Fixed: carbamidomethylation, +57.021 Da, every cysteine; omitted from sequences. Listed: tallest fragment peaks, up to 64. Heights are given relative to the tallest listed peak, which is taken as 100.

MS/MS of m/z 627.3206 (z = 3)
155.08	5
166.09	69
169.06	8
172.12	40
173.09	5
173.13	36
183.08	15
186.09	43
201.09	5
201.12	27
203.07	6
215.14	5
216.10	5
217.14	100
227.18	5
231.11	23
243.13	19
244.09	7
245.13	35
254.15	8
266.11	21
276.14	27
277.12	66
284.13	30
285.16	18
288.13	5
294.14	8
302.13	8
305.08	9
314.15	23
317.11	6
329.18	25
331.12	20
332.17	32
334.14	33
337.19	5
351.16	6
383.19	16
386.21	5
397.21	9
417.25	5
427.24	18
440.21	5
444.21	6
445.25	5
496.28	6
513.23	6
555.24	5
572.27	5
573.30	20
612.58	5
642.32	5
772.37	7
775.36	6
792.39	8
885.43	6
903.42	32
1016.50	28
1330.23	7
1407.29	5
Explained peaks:
* 166.09 = y1
* 294.14 = y2
* 351.16 = y3
* 245.13 = b2
* 332.17 = b3
* 445.25 = b4
* 573.30 = b5
* 775.36 = b7
* 903.42 = b8
* 1016.50 = b9
* 276.14 = y2-H2O
* 277.12 = y2-NH3
* 334.14 = y3-NH3
* 314.15 = b3-H2O
* 427.24 = b4-H2O
* 642.32 = b6-H2O
* 885.43 = b8-H2O
* 217.14 = a2
* 417.25 = a4
* 155.08 = AT-H2O internal
* 173.09 = AT internal
* 173.13 = IS-CO internal
* 186.09 = GQ internal
* 201.12 = IS internal
* 203.07 = SD internal
* 215.14 = LE-CO internal
* 216.10 = QS internal
* 227.18 = LL internal
* 243.13 = LE internal
* 244.09 = DQ internal
* 284.13 = EAT-H2O internal
* 285.16 = VGQ internal
* 302.13 = EAT internal
* 329.18 = SLQ internal
* 331.12 = QSD internal
* 444.21 = LQSD internal
Candidate: MISLQSDQLLEATVGQF - 99%
Modifications: none | Molecular formula: C82H134N20O28S | Error: +0.1 ppm | Intensity explained: 77% | Bond coverage: 10 of 16 | Organism: Bacillus subtilis | Termini: one end was not made by the enzyme | Order not fixed by the main ion series: M1-I2, S6-D7, L10-V14

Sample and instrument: The material is from Bacillus subtilis subsp. subtilis str. 168. Sample conditions: strain: 168; material: affinity pull-down eluate; extract: SDS-PAGE gel band, in-gel trypsin digest. The proteins underwent trypsin digestion. The fragments were produced by HCD.